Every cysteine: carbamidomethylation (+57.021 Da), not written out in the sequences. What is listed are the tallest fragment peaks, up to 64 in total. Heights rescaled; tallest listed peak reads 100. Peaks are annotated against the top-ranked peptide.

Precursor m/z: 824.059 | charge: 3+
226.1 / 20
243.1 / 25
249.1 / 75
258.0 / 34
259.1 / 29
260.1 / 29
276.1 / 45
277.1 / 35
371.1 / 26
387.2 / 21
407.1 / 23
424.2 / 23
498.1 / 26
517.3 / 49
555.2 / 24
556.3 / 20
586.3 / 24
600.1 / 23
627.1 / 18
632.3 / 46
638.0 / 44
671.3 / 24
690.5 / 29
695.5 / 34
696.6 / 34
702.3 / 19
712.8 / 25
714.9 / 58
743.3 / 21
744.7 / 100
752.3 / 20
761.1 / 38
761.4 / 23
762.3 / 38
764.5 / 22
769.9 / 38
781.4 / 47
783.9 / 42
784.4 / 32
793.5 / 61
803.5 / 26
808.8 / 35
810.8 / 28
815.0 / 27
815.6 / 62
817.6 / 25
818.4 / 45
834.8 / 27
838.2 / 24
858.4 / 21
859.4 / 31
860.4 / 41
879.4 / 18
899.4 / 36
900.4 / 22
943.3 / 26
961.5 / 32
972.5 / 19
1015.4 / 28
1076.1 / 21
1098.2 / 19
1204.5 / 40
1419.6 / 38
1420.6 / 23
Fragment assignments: 260.1 -> y2 +IK, 517.3 -> y4 +KE, 632.3 -> y5 +D, 761.4 -> y6 +E, 860.4 -> y7 +V, 961.5 -> y8 +T, 1419.6 -> y12, 424.2 -> b3 +EFF, 243.1 -> y2-NH3, 371.1 -> y3-H2O, 743.3 -> y6-H2O, 249.1 -> a2, 818.4 -> parent-H2O(3+), 1420.6 -> y12 M+1
Putative peptide: EFFQEQEISENQTVEDKEIK
Chance of being right: 0.90
Share of listed intensity explained: 24% | Precursor neutral mass: 2469.155 Da | Residues whose order the peaks leave open: E1-F3, Q4-I8, S9-Q12, K17-E18, I19-K20

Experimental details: The sample was taken from Trichodesmium erythraeum IMS101. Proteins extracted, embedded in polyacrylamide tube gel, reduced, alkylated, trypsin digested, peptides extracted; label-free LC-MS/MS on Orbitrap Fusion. Sample details: strain: IMS101. For digestion, trypsin was used. Instrument | Orbitrap Fusion. Fragment m/z values are accurate only to about 0.5.